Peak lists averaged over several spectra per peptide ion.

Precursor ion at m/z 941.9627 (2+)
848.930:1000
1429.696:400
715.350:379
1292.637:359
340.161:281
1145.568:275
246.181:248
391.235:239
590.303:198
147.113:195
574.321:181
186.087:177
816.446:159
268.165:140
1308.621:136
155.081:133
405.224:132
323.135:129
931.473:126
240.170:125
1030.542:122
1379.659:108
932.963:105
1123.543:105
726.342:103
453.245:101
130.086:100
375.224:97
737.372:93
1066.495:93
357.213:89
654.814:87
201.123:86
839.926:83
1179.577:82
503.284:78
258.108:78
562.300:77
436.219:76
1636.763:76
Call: AN(deam)PGIHFDVDLEAQEVK, probability 0.99
Modified residues: deamidation on N2
Chemical formula: C83H127N21O29
Theoretical neutral mass: 1881.9109 Da
Explained intensity: 68%
Bond coverage: 12 of 16
Protein: 3-isopropylmalate dehydratase small subunit (leuD, P30126)
Residues: 138-154
Order not fixed by the main ion series: A1-N2, P3-I5, L11-E12
Ion assignments: y1-NH3+ (130.086); y1+ (147.113); internal PG (155.081); y2+ (246.181); internal QE (258.108); internal PGI (268.165); b4-H2O+ (323.135); y3-H2O+ (357.213); y3+ (375.224); internal PGIH (405.224); b5-H2O+ (436.219); y4+ (503.284); y5+ (574.321); y12++ (715.350); y7+ (816.446); y15-H2O++ (839.926); y15++ (848.930); y8+ (931.473); precursor-H2O++ (932.963); y9+ (1030.542); y10+ (1145.568); y11+ (1292.637); y12+ (1429.696)

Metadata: Biological source: Escherichia coli. The spectra were recorded with HCD fragmentation.